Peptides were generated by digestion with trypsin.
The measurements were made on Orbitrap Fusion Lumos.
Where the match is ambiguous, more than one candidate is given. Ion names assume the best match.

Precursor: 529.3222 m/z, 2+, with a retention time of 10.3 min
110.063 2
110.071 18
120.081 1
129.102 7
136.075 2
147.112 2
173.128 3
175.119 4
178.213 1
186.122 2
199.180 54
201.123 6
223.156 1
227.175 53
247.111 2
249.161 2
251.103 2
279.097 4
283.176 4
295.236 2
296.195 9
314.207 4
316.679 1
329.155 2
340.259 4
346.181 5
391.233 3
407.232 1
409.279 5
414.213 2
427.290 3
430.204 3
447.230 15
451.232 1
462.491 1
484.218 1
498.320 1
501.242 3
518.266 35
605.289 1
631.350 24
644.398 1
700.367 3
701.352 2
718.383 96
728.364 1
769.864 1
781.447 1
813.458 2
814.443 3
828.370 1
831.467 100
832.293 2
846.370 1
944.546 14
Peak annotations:
173.128	IS-CO internal
175.119	y1
199.180	a2
201.123	IS internal
227.175	b2
296.195	LIS-H2O internal
314.207	LIS internal
329.155	y3-NH3
340.259	b3
346.181	y3
407.232	y8-H2O^2
409.279	b4-H2O
427.290	b4
430.204	y4-NH3
447.230	y4
501.242	y5-NH3
518.266	y5
631.350	y6
700.367	y7-H2O
701.352	y7-NH3
718.383	y7
813.458	y8-H2O
814.443	y8-NH3
831.467	y8
944.546	y9
Likeliest peptide: ILISLATGNR
Probability correct: 0.99
Alternative assignments: none
Chemical formula: C46H84N14O14; Calculated monoisotopic mass: 1056.6291 Da; Intensity explained: 86%; Bonds covered: 8 of 9; Observed mass: 1056.630 Da; Residues the ladder does not order: G8-N9